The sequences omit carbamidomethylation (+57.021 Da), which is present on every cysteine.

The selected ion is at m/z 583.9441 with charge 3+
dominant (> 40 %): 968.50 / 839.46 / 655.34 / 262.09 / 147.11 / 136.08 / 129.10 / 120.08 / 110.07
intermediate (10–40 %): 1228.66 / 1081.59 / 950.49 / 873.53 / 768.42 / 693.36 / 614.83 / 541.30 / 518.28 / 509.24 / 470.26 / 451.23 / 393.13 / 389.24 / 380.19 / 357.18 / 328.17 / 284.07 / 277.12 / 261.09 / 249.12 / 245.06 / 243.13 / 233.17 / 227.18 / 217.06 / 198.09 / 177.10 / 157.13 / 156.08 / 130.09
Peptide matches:
1. M(ox)NMEFIEAIHELEK | about even
2. M(ox)NMEFIEALHELEK | about even
Observed mass: 1748.810 Da
Peak annotations (first sequence):
m/z 120.08: imm F
m/z 968.50: y8
m/z 655.34: y5
m/z 129.10: y1-H2O
m/z 839.46: y7
m/z 110.07: imm H
m/z 147.11: y1
m/z 262.09: b2
m/z 768.42: y6
m/z 130.09: y1-NH3
m/z 518.28: y4
m/z 1081.59: y9
m/z 328.17: y5²⁺
m/z 261.09: int. ME
m/z 249.12: int. EF-CO
m/z 614.83: y10²⁺
m/z 393.13: b3
m/z 950.49: y8-H2O
m/z 509.24: int. HELE
m/z 245.06: b2-NH3
m/z 380.19: int. IHE
m/z 277.12: int. EF
m/z 389.24: y3
m/z 243.13: int. IE
m/z 541.30: y9²⁺
m/z 451.23: int. EAIH
m/z 198.09: b2-CH4SO
m/z 1228.66: y10

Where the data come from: Enzyme used for proteolysis: trypsin. Measured on Orbitrap Exploris 480 (HCD).